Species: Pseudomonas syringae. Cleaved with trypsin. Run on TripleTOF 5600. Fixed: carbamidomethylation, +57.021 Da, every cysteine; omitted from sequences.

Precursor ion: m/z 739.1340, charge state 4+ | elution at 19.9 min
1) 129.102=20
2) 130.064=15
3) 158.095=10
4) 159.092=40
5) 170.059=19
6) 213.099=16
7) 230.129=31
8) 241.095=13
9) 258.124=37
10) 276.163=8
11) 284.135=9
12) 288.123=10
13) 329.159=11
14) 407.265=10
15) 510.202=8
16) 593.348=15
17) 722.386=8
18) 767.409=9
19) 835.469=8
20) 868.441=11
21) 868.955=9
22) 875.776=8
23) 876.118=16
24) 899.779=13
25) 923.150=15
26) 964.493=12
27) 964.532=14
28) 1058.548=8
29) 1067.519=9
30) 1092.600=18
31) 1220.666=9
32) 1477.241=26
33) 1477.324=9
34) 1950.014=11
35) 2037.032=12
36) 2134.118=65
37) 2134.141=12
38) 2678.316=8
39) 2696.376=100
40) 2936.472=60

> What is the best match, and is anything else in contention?
WAASEFKPSTLSDAEQLKELEWFIK - 0.99

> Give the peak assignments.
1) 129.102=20 y1-H2O
2) 130.064=15 ?
3) 158.095=10 ?
4) 159.092=40 imm(W)
5) 170.059=19 ?
6) 213.099=16 ?
7) 230.129=31 a2
8) 241.095=13 ?
9) 258.124=37 b2
10) 276.163=8 ?
11) 284.135=9 ?
12) 288.123=10 ?
13) 329.159=11 b3
14) 407.265=10 y3
15) 510.202=8 ?
16) 593.348=15 y4
17) 722.386=8 y5
18) 767.409=9 y12^2
19) 835.469=8 y6
20) 868.441=11 y14^2
21) 868.955=9 ?
22) 875.776=8 y22^3
23) 876.118=16 y22^3 13C
24) 899.779=13 ?
25) 923.150=15 y24^3
26) 964.493=12 ?
27) 964.532=14 y7
28) 1058.548=8 y18-H2O^2
29) 1067.519=9 ?
30) 1092.600=18 y8
31) 1220.666=9 ?
32) 1477.241=26 p^2
33) 1477.324=9 ?
34) 1950.014=11 y16
35) 2037.032=12 y17
36) 2134.118=65 y18
37) 2134.141=12 ?
38) 2678.316=8 ?
39) 2696.376=100 y23
40) 2936.472=60 ?